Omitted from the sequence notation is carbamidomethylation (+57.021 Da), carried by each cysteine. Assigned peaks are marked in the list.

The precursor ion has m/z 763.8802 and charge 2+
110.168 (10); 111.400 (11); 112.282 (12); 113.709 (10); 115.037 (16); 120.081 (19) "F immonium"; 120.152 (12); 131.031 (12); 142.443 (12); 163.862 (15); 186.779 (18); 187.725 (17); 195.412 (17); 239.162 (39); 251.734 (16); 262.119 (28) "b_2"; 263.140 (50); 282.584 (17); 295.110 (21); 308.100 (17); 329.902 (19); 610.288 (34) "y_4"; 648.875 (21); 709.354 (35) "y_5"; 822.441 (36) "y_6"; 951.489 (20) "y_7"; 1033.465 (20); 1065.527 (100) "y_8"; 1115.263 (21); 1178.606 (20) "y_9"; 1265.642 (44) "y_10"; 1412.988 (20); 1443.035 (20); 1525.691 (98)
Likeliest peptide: FNSLNELVDFYR(+10), near certain
PTMs: a heavy SILAC label on R12; Molecular formula: C64[13C]6H101N13[15N]4O21; Calculated mass: 1525.7441 Da; Precursor mass error: +1.2 ppm; Intensity explained: 38%; Bonds covered: 7 of 11; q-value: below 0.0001; Organism: Homo sapiens; Precursor neutral mass: 1525.746 Da; Order not shown by the fragments: F1-N2, D9-R12

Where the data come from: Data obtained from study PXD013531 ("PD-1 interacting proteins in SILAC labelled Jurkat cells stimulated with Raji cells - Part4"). Material from Homo sapiens was analysed. The sample: strain: Jurkat T cells with heavy-labelled Raji B cells; material: PD-1-OST affinity-purified complexes from cell lysate; extract: Strep-Tactin affinity purification. Digestion of the proteins employed trypsin. Tandem mass spectra were obtained on Orbitrap Fusion Lumos. The software merged each recognised isotope cluster into one peak at charge 1.